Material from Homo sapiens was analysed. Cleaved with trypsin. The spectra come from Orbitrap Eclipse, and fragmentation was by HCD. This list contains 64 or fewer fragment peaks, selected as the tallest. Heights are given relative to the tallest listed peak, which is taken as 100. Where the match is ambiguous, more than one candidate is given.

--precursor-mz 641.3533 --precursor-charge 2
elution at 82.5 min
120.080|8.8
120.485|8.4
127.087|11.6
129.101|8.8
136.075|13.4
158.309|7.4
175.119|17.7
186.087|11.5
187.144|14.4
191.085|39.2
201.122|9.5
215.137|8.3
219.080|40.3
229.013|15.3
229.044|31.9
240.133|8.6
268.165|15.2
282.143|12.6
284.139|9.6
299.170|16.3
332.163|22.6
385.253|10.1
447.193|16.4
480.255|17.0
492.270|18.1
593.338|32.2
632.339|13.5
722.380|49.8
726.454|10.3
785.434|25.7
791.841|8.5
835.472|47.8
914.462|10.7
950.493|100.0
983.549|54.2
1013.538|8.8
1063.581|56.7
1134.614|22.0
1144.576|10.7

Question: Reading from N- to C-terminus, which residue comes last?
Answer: Arginine, symbol R.

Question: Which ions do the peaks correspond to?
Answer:
175.119 → y1 +R
385.253 → y3 +PL
726.454 → y6 +LEV
983.549 → y8 +PC(cam)
492.270 → y8 2+
186.087 → b2 +QG
299.170 → b3 +L
282.143 → b3-NH3
632.339 → precursor-H2O 2+

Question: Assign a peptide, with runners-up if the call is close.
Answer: QGLPC(cam)LEVPLR - almost certain
Likely co-fragmented peptide: M(ox)ALDIEIAAYR (2+), giving b2 219.080, b3 332.163, b4 447.193, y4 480.255, y5 593.338, y6 722.380, y7 835.472, y8 950.493, y9 1063.581, y10 1134.614